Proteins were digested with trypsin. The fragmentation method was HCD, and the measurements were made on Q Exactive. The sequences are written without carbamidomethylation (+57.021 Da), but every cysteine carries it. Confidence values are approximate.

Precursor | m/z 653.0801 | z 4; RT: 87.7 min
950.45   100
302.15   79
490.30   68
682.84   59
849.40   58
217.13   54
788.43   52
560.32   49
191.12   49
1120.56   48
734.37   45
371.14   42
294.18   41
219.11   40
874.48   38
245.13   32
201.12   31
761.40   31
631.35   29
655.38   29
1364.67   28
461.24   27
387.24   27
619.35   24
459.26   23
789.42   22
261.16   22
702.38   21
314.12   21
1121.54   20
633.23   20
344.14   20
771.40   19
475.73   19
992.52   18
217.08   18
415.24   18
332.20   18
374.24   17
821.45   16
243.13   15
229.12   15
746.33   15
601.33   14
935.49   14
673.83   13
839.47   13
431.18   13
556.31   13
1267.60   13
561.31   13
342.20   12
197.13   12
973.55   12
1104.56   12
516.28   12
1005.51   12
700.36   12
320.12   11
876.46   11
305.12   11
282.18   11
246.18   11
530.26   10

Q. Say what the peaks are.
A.
191.12 a2
197.13 y3(2+)
201.12 int(SI)
217.08 int(TD)
217.13 int(PF-CO)
219.11 b2
229.12 int(EV)
243.13 int(LE)
245.13 int(PF)
294.18 y2
302.15 int(PFG)
332.20 b3
342.20 int(LEV)
344.14 int(IDD)
415.24 int(IPFG)
431.18 int(SIDD)
461.24 b4
475.73 y8(2+)
490.30 y4
601.33 y5-H2O
619.35 y5
631.35 b6
673.83 y12-H2O(2+)
682.84 y12(2+)
702.38 b7
734.37 y6
771.40 b8-H2O
789.42 b8
849.40 y7
950.45 y8
1120.56 y10
1364.67 y12

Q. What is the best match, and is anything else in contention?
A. AFLEVAASIDDIPFGITDDEPVFK [confident]